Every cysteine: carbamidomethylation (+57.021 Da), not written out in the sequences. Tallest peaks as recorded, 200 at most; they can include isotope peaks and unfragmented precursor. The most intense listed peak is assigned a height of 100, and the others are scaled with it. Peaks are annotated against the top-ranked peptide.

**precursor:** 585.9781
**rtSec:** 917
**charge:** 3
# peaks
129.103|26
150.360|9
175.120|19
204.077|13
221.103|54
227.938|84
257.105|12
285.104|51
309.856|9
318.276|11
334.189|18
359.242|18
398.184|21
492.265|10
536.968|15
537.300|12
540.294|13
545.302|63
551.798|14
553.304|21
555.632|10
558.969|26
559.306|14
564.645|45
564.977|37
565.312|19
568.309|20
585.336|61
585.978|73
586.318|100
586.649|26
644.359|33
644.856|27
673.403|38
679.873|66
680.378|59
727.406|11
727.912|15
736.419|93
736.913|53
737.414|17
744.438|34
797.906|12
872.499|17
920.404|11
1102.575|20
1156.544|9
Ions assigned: 175.120 y1 +R, 359.242 y3 +LA, 545.302 y5 +AD, 673.403 y6 +K, 744.438 y7 +A, 872.499 y8 +Q, 551.798 y10^2+ +TE, 644.359 y12^2+ +GK, 679.873 y13^2+ +A, 736.419 y14^2+ +L, 536.968 y15^3+ +H, 285.104 b2 +M[Oxidation]H, 398.184 b3 +L, 727.406 y7-NH3, 492.265 y9-H2O^2+, 727.912 y14-NH3^2+, 221.103 b2-CH4SO, 334.189 b3-CH4SO, 257.105 a2, 564.645 p-CH4SO^3+, 585.978 p^3+, 537.300 y15^3+ iso1, 564.977 p-CH4SO^3+ iso1, 565.312 p-CH4SO^3+ iso2, 586.318 p^3+ iso1, 586.649 p^3+ iso2, 644.856 y12^2+ iso1, 680.378 y13^2+ iso1
Best hit: M[Oxidation]HLAGKTEQAKADLAR (confident)
Modified residues: oxidation on M1
Chemical formula: C73H126N24O24S
Theoretical neutral mass: 1754.9098 Da
Mass error: +1.5 ppm
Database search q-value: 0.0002
Order not fixed by the main ion series: G5-K6, T7-E8, A12-D13, L14-A15

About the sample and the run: The study covers Mus musculus and Heterocephalus glaber. Experimental condition: extract: in-gel tryptic digest. Peptides were generated by digestion with trypsin. The peptide ions were fragmented by HCD; the mass spectrometer was Orbitrap Exploris 480.